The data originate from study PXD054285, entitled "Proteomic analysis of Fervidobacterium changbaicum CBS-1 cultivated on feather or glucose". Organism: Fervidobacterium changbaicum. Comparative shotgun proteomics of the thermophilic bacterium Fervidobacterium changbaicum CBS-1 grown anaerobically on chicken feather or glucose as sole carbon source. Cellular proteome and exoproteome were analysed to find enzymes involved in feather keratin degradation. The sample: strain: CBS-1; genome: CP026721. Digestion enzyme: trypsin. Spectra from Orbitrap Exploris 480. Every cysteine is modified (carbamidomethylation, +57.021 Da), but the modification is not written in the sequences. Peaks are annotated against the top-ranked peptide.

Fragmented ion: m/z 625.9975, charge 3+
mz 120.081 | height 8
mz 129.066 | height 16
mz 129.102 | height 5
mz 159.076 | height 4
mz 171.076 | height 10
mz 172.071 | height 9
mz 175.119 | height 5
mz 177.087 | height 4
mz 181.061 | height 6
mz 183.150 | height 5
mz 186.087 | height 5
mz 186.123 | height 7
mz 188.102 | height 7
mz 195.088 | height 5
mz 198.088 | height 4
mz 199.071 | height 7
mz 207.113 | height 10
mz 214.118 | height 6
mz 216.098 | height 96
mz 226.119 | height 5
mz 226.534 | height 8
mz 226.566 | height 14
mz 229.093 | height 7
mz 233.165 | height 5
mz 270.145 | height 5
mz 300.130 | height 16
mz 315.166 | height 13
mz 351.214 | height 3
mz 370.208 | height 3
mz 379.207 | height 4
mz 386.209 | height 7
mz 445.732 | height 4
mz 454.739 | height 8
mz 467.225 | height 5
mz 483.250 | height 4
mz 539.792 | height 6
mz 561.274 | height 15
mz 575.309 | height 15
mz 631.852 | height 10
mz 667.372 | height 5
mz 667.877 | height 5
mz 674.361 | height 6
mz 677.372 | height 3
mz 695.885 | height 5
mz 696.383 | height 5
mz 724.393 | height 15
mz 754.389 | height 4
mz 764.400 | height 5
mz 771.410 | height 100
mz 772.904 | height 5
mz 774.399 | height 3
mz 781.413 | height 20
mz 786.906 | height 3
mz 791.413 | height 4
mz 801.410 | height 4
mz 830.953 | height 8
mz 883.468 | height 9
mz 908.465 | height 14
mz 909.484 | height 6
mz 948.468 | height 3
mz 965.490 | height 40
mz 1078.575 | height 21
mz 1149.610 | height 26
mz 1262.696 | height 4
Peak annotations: 175.119 -> y1 +R, 561.274 -> y6, 674.361 -> y7 +I, 771.410 -> y8 +P, 386.209 -> y8^2, 908.465 -> y9 +H, 454.739 -> y9^2, 965.490 -> y10 +G, 483.250 -> y10^2, 1078.575 -> y11 +L, 539.792 -> y11^2, 1149.610 -> y12 +A, 575.309 -> y12^2, 1262.696 -> y13 +I, 631.852 -> y13^2, 667.372 -> y14^2 +A, 695.885 -> y15^2 +G, 724.393 -> y16^2 +G, 781.413 -> y17^2 +N, 830.953 -> y18^2 +V, 216.098 -> b2 +TN, 315.166 -> b3 +V, 754.389 -> y8-17, 445.732 -> y9-18^2, 948.468 -> y10-17, 772.904 -> y17-17^2, 198.088 -> b2-18, 199.071 -> b2-17, 188.102 -> a2, 129.066 -> internal GA, 159.076 -> internal AS, 172.071 -> internal NG, 186.087 -> internal GGA, 186.123 -> internal NV-28, 195.088 -> internal GH, 214.118 -> internal NV, 229.093 -> internal NGG, 300.130 -> internal NGGA, 379.207 -> internal ALGH, 667.877 -> y14^2 13C, 696.383 -> y15^2 13C
Peptide call: TNVNGGAIALGHPIGASGNR - firm, 99%
PTMs: none
Molecular formula: C78H130N28O26
Precursor error: -0.2 ppm
Intensity explained: 81%
Bonds covered: 14 of 19
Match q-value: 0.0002
From protein: Acetyl-CoA C-acetyltransferase (CBS1_09230, A0ABX5QTQ4)
Protein's organism: Fervidobacterium changbaicum
Precursor neutral mass: 1874.971 Da
Order taken from the database: T1-N2, G15-N19